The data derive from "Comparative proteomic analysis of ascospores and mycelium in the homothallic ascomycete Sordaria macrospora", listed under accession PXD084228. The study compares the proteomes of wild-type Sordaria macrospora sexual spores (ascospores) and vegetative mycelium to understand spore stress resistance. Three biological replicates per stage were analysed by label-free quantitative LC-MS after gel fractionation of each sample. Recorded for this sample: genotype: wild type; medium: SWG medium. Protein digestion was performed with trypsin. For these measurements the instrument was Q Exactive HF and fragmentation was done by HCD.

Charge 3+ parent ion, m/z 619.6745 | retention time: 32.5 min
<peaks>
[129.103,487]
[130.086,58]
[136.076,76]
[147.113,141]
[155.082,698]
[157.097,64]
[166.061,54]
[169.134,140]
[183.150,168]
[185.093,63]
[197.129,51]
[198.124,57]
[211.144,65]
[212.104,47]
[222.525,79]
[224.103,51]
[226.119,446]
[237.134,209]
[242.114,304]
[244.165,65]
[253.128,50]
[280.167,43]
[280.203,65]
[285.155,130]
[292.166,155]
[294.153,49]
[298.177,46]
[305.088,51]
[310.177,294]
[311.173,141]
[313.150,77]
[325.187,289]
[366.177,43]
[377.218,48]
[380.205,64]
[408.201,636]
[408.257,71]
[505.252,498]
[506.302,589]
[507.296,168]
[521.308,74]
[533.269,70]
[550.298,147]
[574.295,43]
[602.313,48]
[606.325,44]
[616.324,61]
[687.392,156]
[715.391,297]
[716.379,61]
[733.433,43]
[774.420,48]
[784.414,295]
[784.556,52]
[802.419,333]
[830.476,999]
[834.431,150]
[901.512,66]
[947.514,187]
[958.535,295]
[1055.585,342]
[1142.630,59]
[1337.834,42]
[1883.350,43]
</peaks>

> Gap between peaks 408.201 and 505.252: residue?
A difference of 97.051 is observed; it matches proline (P), residue mass 97.053.

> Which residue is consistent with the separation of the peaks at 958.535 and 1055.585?
The gap is 97.050, which matches proline (P), residue mass 97.053.

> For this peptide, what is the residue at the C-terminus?
It is lysine (K).

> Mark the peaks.
830.476 is y7, 155.082 is internal-GP, 408.201 is b5, 506.302 is y4, 505.252 is b6, 129.103 is y1-H2O, 226.119 is internal-PGA, 1055.585 is y10, 802.419 is b9, 242.114 is internal-SPG, 715.391 is b8, 958.535 is y9, 784.414 is b9-H2O, 310.177 is y2, 325.187 is internal-PLN, 237.134 is b2, 183.150 is internal-PI-CO, 687.392 is a8, 292.166 is y2-H2O, 550.298 is internal-PGAPLN, 147.113 is y1, 311.173 is internal-NPV, 169.134 is internal-PV-CO, 313.150 is internal-SPGA, 136.076 is imm. Y, 521.308 is internal-PLNPV, 901.512 is y8, 211.144 is internal-PI, 380.205 is a5, 157.097 is internal-SP-CO, 185.093 is internal-SP, 716.379 is b16-NH3²⁺, 1142.630 is y11, 130.086 is y1-NH3, 197.129 is internal-PV, 224.103 is internal-SPG-H2O, 253.128 is b6²⁺, 294.153 is b3, 774.420 is b17²⁺, 602.313 is b7, 212.104 is internal-NP, 298.177 is internal-PIS, 280.167 is internal-PIS-H2O, 733.433 is y6

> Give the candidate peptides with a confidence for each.
VHGGGPPISPGAPLNPVYK
Confidence in the match: firm

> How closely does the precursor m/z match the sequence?
+3.9 ppm, based on a calculated m/z of 619.6721.

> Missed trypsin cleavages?
No.